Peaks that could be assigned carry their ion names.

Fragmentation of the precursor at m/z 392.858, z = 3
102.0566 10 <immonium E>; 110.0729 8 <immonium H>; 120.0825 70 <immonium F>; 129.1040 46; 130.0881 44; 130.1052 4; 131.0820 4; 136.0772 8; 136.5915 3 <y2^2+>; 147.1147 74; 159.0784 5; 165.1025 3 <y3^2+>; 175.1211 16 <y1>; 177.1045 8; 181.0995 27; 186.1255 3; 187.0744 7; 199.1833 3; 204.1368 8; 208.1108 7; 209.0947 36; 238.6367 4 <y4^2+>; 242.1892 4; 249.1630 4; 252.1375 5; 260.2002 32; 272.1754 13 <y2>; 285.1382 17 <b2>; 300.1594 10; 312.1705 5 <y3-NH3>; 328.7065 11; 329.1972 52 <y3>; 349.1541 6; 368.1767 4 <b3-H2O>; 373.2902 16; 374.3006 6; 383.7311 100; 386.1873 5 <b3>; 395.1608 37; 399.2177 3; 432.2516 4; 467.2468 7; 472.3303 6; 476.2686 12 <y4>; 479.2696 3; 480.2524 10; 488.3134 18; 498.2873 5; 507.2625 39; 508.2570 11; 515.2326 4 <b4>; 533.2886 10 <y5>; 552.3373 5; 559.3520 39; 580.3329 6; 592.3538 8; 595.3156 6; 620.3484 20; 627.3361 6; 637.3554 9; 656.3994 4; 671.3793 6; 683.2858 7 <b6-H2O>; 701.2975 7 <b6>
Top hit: FHTEEGFGPR
Estimated probability: 99%
Could also be: none
PTMs: none
Share of listed intensity explained: 26%
Bond coverage: 8 of 9
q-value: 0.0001
Observed mass: 1175.552 Da

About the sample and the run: Sample conditions: material: bacterial cells; medium: meat simulation medium; time: exponential growth phase. Protease used: trypsin. The measurements used Q Exactive HF-X as the mass spectrometer and HCD for fragmentation.